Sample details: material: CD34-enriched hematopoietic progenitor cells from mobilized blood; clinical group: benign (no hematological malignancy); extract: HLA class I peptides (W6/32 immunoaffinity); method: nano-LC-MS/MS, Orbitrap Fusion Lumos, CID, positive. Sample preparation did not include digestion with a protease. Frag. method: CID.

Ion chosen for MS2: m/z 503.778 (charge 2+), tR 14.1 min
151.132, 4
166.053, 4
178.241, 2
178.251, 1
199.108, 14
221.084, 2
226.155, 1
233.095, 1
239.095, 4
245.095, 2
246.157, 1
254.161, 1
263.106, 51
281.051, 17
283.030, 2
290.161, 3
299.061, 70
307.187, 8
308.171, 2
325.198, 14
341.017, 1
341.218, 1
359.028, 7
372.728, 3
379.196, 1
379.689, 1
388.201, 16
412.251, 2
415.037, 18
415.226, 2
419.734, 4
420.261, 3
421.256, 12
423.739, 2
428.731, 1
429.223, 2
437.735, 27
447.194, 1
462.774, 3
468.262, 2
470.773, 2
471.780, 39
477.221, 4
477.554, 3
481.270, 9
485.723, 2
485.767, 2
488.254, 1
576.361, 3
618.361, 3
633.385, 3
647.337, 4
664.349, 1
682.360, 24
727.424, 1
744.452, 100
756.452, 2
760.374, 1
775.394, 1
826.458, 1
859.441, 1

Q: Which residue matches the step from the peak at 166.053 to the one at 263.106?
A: The distance between the peaks is 97.053, which fits the residue mass of proline (P), 97.053.

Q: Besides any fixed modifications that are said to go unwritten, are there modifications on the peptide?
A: Yes, the peptide bears oxidation on M9.

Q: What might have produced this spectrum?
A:
  APRPPPKPM[Oxidation]	99%

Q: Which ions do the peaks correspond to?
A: y1 = 166.053; y2-CH4SO = 199.108; internal PK = 226.155; y2-H2O = 245.095; internal PR = 254.161; y2 = 263.106; b3-H2O = 307.187; b3-NH3 = 308.171; b3 = 325.198; b7²⁺ = 372.728; b8-H2O²⁺ = 412.251; y7²⁺ = 419.734; internal PPPK = 420.261; b8²⁺ = 421.256; y8²⁺ = 468.262; prec-CH4SO²⁺ = 471.780; y4 = 488.254; y6-CH4SO = 618.361; y6 = 682.360; b7-NH3 = 727.424; b7 = 744.452

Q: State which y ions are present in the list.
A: y1, y2, y4, y6, y7 and y8.

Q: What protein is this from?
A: Putative ribosomal protein eS26-like (RPS26P11, Q5JNZ5), residues 107 to 115; number of other genes with the same peptide: 1.

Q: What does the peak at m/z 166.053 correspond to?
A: m/z 166.053 corresponds to y1, i.e. the last residue (M), charge 1+.

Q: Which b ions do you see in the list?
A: b3, b7 and b8.